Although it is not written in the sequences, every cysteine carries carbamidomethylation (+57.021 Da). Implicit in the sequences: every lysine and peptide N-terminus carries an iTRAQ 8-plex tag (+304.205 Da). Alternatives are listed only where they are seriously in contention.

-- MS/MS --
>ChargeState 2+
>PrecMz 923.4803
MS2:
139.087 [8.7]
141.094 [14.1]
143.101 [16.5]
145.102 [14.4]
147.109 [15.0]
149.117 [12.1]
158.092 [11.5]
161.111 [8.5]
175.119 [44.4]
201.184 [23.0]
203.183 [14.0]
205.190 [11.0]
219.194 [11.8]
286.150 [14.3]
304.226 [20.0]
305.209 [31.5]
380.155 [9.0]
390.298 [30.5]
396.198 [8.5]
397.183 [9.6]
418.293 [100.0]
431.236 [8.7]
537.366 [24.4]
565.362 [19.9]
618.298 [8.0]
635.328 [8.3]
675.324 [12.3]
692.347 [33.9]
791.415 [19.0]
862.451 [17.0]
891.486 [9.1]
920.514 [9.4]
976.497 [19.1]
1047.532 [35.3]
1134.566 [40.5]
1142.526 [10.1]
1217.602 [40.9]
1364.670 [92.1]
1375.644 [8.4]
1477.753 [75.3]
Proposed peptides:
  IFM[Oxidation]SANAVGGFQQR [0.99]
Molecular formula: C74[13C]7H128N23[15N]O23S; Theoretical neutral mass: 1844.9510 Da; Mass error: -2.7 ppm; Bonds covered: 11 of 13; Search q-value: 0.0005; Order not shown by the fragments: G10-F11
Annotated peaks: 175.119 -> y1+; 431.236 -> y3+; 635.328 -> y5+; 692.347 -> y6+; 791.415 -> y7+; 862.451 -> y8+; 976.497 -> y9+; 1047.532 -> y10+; 1134.566 -> y11+; 418.293 -> b1+; 565.362 -> b2+; 158.092 -> y1-NH3+; 286.150 -> y2-NH3+; 618.298 -> y5-NH3+; 675.324 -> y6-NH3+; 1217.602 -> y12-CH4SO+; 1364.670 -> y13-CH4SO+; 920.514 -> b6-CH4SO+; 390.298 -> a1+; 537.366 -> a2+; 891.486 -> precursor-CH4SO++

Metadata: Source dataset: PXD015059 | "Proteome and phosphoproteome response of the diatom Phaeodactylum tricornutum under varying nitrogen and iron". In terms of species, the sample is from Phaeodactylum tricornutum. Recorded for this sample: material: cells. Proteins were cut into peptides with trypsin. Analysis was carried out on LTQ Orbitrap Velos.